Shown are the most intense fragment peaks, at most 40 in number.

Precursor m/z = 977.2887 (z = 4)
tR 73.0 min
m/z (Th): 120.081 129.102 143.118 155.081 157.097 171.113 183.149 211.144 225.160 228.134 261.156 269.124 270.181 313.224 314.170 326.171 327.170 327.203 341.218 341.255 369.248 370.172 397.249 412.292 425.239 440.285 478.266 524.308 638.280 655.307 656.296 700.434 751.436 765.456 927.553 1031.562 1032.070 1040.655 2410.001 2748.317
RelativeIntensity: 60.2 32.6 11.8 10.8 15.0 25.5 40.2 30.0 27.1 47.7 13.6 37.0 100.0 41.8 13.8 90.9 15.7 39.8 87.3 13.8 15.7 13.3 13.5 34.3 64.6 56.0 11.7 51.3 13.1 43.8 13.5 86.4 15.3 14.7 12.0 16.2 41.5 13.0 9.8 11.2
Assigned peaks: y2 261.16, y6 700.43, y8 927.55, y9 1040.66, y18(2+) 1031.56, b2 157.10, b3 270.18, b4 369.25, b5 440.29, b8 765.46, a2 129.10, a4 341.26, a5 412.29, int. PGN 269.12, int. DVV 314.17, int. PID 326.17, int. VVQ 327.20, int. QVL 341.22, int. PGNT 370.17, int. PIDV 425.24, int. PIDVV 524.31, imm. F 120.08
Peptide candidates:
- VGLVAPIDVVVQPGNTGLDPSQTSFFQVLNIPTKINK: 0.90
Mods: none
Precursor mass error: -1.2 ppm
Bonds covered: 10 of 36
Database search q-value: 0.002
Order not fixed by the main ion series: V1-G2, P6-D8, V9-D19, P20-V28, N30-I31, P32-I35, N36-K37

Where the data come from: Sample: Arabidopsis thaliana. Conditions of this sample: material: seedlings, 3 days old; strain: Col-0; genotype: pACTIN2::FLAG-eL18y transgenic; extract: anti-FLAG immunoprecipitate; method: in-gel digest, nanoLC-MS/MS Q Exactive. Enzymatic digestion was performed using trypsin. The data were collected using HCD fragmentation.